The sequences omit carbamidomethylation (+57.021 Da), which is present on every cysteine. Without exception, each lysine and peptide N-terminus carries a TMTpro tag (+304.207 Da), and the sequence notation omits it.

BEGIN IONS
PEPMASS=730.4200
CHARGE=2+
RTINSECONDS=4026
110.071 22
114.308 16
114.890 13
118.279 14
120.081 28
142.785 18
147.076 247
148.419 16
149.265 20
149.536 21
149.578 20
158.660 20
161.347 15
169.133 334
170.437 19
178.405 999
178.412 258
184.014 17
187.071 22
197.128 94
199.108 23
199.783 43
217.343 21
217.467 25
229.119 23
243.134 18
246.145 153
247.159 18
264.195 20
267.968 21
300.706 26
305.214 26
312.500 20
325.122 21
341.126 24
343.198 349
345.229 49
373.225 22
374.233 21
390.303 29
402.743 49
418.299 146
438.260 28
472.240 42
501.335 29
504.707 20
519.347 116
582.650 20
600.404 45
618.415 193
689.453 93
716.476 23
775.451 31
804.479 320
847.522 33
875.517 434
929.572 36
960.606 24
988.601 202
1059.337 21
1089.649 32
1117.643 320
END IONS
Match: LTVADALEPVQ [0.99]
PTMs: only the fixed ones
Bond coverage: 10 of 10
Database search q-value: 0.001
Cleavage: one end was not made by the enzyme
Residues the ladder does not order: none
Peaks accounted for: 147.076 = y1 | 169.133 = PV-CO internal | 187.071 = AD internal | 197.128 = PV internal | 229.119 = y2-NH3 | 243.134 = LE internal | 246.145 = y2 | 305.214 = tag ion | 343.198 = y3 | 390.303 = a1 | 418.299 = b1 | 472.240 = y4 | 501.335 = b2-H2O | 519.347 = b2 | 600.404 = b3-H2O | 618.415 = b3 | 689.453 = b4 | 804.479 = b5 | 847.522 = a6 | 875.517 = b6 | 960.606 = a7 | 988.601 = b7 | 1089.649 = a8 | 1117.643 = b8

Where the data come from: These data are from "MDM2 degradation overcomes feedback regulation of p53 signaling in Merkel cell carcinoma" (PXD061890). The specimen is from Homo sapiens. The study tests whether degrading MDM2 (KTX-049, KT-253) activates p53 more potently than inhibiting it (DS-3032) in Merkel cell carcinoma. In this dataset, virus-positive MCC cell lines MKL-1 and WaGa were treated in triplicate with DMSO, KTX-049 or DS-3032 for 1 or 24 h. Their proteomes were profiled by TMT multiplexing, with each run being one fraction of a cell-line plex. Proteolysis: trypsin. Recorded with HCD fragmentation (instrument: Orbitrap Fusion Lumos).